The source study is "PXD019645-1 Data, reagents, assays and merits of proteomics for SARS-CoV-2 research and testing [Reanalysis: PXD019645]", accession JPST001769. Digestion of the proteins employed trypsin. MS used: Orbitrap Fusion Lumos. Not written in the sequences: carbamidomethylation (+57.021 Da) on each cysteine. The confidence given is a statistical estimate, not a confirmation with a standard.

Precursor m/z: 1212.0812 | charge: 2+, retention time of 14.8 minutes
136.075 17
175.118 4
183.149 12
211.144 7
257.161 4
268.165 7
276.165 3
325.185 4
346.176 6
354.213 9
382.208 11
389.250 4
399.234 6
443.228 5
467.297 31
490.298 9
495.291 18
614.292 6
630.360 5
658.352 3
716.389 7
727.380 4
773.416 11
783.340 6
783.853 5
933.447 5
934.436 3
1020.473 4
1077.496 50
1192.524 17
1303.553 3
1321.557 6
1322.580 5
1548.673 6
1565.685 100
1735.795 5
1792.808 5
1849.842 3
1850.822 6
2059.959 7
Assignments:
ion	m/z
y1+	175.118
y2+	276.165
y3+	389.250
y4+	490.298
y6+	716.389
y7+	773.416
y8+	933.447
y9+	1020.473
y10+	1077.496
y11+	1192.524
y12+	1321.557
y14+	1565.685
y14++	783.340
y16+	1735.795
y17+	1792.808
y18+	1849.842
y20+	2059.959
y12-H2O+	1303.553
y14-NH3+	1548.673
b3-H2O+	346.176
b4-H2O+	443.228
b8-H2O+	727.380
internal PL-CO	183.149
internal PL	211.144
internal PLG	268.165
internal PLGG	325.185
internal PLGGG	382.208
internal PLGGGL	495.291
immonium Y	136.075
Best match: LSYPLGGGLPFEDGSCGPETLTR (confident)
Mods: only the fixed ones
Chemical formula: C106H163N27O36S
Mass error: +0.2 ppm
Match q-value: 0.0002
Residues whose order the peaks leave open: L1-Y3, P4-L5, G8-L9, P10-F11, P18-E19